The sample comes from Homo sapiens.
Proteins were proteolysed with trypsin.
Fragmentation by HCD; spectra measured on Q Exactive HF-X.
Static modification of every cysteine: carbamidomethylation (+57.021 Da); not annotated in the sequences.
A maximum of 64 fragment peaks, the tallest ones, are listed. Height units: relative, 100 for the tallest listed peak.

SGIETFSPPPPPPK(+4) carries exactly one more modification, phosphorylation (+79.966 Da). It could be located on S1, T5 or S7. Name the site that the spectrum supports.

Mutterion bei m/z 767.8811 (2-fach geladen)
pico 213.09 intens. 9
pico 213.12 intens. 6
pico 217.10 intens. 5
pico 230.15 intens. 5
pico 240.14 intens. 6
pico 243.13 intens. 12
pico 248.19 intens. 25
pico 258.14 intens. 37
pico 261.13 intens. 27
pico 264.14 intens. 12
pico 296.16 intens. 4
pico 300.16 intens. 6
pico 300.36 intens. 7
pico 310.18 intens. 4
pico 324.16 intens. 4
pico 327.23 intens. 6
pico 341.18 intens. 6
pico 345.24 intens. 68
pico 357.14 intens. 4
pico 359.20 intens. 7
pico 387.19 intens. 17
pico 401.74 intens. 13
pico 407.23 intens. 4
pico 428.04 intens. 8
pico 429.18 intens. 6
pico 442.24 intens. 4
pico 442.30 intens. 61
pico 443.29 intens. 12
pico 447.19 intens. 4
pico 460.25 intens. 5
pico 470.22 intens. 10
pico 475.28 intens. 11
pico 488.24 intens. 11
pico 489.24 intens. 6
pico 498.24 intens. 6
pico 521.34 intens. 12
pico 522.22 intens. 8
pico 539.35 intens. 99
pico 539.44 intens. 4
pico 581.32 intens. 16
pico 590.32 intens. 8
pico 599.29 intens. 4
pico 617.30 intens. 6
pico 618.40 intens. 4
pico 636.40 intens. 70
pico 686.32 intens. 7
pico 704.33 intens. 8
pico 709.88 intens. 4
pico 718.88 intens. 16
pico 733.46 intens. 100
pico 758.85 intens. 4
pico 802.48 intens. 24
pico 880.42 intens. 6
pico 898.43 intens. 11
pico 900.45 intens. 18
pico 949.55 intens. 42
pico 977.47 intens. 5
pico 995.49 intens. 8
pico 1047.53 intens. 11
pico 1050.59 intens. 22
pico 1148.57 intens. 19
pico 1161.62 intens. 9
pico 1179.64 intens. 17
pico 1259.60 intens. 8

The observation of b5 at 488.24, y8 at 900.45 and y9 at 1047.53 is consistent with S7 and inconsistent with T5. It is S7, and not S1, that fits b3 at 258.14, y8 at 900.45 and y10 at 1148.57. The answer is S7, corresponding to SGIETFS(ph)PPPPPPK(+4).

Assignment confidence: confident, 99%
Peak labels:
y7 733.46
y5 539.35
y6 636.40
y3 345.24
y4 442.30
y9-H3PO4 949.55
b3 258.14
y2 248.19
y8-H3PO4 802.48
y10-H3PO4 1050.59
y10 1148.57
y8 900.45
b4 387.19
y11-H3PO4 1179.64
prec-H3PO4++ 718.88
y8-H3PO4++ 401.74
internal IE 243.13
y9-H3PO4++ 475.28
y9 1047.53
b5 488.24
b9-H3PO4 898.43
b5-H2O 470.22
y11-H2O 1259.60
b7-H3PO4 704.33
b10-H3PO4 995.49
y11-H3PO4++ 590.32
a4 359.20
b6-H2O 617.30
b3-H2O 240.14
y3-H2O 327.23
internal GIE 300.16
a3 230.15